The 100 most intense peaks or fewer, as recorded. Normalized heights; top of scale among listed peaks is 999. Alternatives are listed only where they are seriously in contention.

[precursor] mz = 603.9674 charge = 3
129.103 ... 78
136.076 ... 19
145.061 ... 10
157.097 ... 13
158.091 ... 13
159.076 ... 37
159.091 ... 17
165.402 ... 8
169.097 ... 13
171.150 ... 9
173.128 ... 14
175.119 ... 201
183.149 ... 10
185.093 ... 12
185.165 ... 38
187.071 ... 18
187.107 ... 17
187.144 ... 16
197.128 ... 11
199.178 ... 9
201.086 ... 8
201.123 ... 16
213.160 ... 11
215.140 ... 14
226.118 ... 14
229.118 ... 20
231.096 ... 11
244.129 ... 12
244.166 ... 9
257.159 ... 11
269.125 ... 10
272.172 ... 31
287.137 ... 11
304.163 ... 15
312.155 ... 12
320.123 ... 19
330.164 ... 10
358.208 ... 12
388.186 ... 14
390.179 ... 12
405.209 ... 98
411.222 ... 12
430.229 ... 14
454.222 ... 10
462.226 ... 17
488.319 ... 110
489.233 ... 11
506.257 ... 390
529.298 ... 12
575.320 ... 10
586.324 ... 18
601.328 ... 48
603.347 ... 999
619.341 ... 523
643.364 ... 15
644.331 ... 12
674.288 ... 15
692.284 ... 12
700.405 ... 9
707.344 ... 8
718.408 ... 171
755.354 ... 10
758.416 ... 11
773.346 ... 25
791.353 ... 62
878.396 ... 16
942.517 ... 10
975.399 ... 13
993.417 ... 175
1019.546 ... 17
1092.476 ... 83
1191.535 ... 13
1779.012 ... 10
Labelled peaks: 175.119 [y1 +R], 304.163 [y2 +E], 405.209 [y3 +T], 506.257 [y4 +T], 619.341 [y5 +L], 718.408 [y6 +V], 1019.546 [y9 +SDV], 320.123 [b3 +DGF], 692.284 [b6 +EDK], 791.353 [b7 +V], 878.396 [b8 +S], 993.417 [b9 +D], 1092.476 [b10 +V], 1191.535 [b11 +V], 158.091 [y1-NH3], 287.137 [y2-NH3], 388.186 [y3-NH3], 489.233 [y4-NH3], 601.328 [y5-H2O], 700.405 [y6-H2O], 674.288 [b6-H2O], 773.346 [b7-H2O], 975.399 [b9-H2O], 145.061 [a2], 169.097 [int VS-H2O], 185.165 [int VL-CO], 187.107 [int VS], 187.144 [int LT-CO], 197.128 [int LT-H2O], 213.160 [int VL], 215.140 [int LT], 231.096 [int TE], 244.129 [int DK], 430.229 [int DKVS]
Peptide matches:
#1 DGFEDKVSDVVLTTER 99%
Elemental formula: C77H124N20O30 | Monoisotopic mass: 1808.8792 Da | Precursor mass error: +0.6 ppm | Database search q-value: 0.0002 | Observed mass: 1808.880 Da

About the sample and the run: The sample was obtained from Verticillium dahliae JR2. Sample conditions: strain: JR2; material: mycelium; medium: potato dextrose medium; time: 5 days growth; extract: GFP-Trap pull-down eluate. Digestion was done with trypsin. Mass spectrometer: Q Exactive HF. The software merged each recognised isotope cluster into one peak at charge 1.